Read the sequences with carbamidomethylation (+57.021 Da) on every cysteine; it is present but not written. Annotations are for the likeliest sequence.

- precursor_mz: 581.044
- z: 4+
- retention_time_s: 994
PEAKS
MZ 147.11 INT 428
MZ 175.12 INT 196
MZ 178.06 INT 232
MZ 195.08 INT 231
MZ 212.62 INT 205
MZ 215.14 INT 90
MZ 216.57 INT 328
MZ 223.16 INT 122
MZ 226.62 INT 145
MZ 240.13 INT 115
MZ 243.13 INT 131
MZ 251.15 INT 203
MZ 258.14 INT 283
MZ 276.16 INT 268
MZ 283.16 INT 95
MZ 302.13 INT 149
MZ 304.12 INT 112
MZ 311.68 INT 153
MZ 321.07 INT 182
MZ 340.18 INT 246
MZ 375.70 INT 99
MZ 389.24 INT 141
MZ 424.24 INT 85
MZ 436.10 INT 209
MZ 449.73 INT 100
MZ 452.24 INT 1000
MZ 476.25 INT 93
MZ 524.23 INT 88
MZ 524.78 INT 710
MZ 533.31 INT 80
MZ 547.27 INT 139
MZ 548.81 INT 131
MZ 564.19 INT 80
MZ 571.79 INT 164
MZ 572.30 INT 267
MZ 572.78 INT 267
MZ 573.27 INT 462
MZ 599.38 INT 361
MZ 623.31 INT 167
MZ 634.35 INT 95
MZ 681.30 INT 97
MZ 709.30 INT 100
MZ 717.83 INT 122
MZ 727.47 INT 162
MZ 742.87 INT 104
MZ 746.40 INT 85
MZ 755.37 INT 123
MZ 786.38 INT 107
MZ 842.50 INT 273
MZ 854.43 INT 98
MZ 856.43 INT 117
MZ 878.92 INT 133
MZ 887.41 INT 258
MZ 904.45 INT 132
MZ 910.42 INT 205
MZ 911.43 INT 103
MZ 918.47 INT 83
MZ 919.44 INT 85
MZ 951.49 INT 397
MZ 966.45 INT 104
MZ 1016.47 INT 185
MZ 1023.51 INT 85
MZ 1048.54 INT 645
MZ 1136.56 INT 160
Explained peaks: 452.24 = b4, 524.78 = y10^2, 1048.54 = y10, 951.49 = y9, 340.18 = b7^2, 175.12 = y1, 1136.56 = b13, 311.68 = b6^2, 226.62 = b4^2, 878.92 = y19^2, 786.38 = y16^2, 742.87 = y15^2, 375.70 = b8^2, 854.43 = y8, 634.35 = y6, 283.16 = b5^2, 476.25 = y9^2, 424.24 = a4, 533.31 = y5
Peptide candidates:
1. RGTHLGGASGQGGHPPGYTSLASR 99%
Mods: none
Formula: C97H153N35O32
Theoretical neutral mass: 2320.1421 Da
Backbone bonds with an ion: 13 of 23
Protein: EMILIN-1 (EMILIN1, E1BLS8)
Organism: Bos taurus
Neutral mass: 2320.147 Da
Order not shown by the fragments: R1-H4, G10-G13, G17-Y18, S20-S23

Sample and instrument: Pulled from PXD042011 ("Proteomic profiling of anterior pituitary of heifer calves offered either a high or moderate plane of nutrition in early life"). Source species: Bos taurus. Frozen pituitary tissue was bead-homogenised and the protein extracted, then digested with the PreOmics iST kit. Label-free LC-MS/MS used an M-Class UPLC coupled to a Q Exactive HF-X in random order. Proteins were quantified with MaxQuant. The digest was prepared with trypsin. The experiment used HCD for fragmentation.